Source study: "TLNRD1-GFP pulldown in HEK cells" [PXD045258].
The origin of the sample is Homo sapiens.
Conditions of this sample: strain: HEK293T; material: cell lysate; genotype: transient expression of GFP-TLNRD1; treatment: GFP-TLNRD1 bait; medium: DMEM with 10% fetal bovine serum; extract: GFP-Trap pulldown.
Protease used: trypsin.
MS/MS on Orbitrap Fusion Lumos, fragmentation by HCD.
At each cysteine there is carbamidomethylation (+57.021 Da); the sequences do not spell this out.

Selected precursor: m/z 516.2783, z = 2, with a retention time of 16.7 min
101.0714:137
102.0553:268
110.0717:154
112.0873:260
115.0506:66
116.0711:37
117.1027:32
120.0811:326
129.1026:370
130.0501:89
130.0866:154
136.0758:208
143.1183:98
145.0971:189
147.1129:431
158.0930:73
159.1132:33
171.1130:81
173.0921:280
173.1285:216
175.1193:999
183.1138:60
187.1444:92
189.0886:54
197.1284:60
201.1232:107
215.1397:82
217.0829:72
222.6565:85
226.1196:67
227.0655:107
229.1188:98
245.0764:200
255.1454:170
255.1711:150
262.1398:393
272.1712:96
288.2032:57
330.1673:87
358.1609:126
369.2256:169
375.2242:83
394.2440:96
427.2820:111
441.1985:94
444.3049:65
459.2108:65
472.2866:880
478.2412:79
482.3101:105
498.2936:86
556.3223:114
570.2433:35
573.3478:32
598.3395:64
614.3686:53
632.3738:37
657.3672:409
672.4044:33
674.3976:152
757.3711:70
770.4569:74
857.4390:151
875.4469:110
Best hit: TDLEERLR
Est. probability: 0.99
Other candidates: n/a
Theoretical neutral mass: 1030.5407 Da | Error: +1.3 ppm | Share of listed intensity explained: 27% | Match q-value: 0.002 | Source protein: Myosin-9 (MYH9, P35579) | Location: 1030-1037 | Organism: Homo sapiens
Fragment annotation: 102.0553 [imm. E]; 112.0873 [imm. R-NH3]; 158.0930 [y1-NH3]; 175.1193 [y1]; 189.0886 [a2]; 217.0829 [b2]; 288.2032 [y2]; 330.1673 [b3]; 358.1609 [internal DLE]; 427.2820 [y3-NH3]; 441.1985 [b4-H2O]; 444.3049 [y3]; 459.2108 [b4]; 556.3223 [y4-NH3]; 570.2433 [b5-H2O]; 573.3478 [y4]; 857.4390 [b7]